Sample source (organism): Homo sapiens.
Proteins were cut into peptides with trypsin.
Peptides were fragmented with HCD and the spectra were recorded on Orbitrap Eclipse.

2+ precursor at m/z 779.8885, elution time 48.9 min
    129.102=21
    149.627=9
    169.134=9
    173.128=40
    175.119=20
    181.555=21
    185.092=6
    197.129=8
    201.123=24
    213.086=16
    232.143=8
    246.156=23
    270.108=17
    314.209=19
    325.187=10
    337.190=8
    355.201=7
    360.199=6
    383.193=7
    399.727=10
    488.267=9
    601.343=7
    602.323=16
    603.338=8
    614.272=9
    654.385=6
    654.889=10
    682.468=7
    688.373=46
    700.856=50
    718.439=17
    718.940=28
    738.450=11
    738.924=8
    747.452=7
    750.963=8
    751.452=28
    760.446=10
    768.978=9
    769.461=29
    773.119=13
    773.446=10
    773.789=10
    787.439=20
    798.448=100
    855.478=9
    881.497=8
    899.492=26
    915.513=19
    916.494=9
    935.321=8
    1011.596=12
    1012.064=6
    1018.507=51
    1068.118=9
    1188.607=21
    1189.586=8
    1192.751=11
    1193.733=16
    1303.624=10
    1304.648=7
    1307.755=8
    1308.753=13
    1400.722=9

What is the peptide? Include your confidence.
ASPDGLCQVSLQQGR
Chance of being right: 0.99

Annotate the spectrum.
175.119 y1; 232.143 y2; 360.199 y3; 488.267 y4; 601.343 y5; 688.373 y6; 787.439 y7; 915.513 y8; 1018.507 y9; 1188.607 y11; 1303.624 y12; 1400.722 y13; 700.856 y13 2+; 270.108 int(PDG); 383.193 int(PDGL)

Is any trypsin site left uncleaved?
Missed cleavages: none.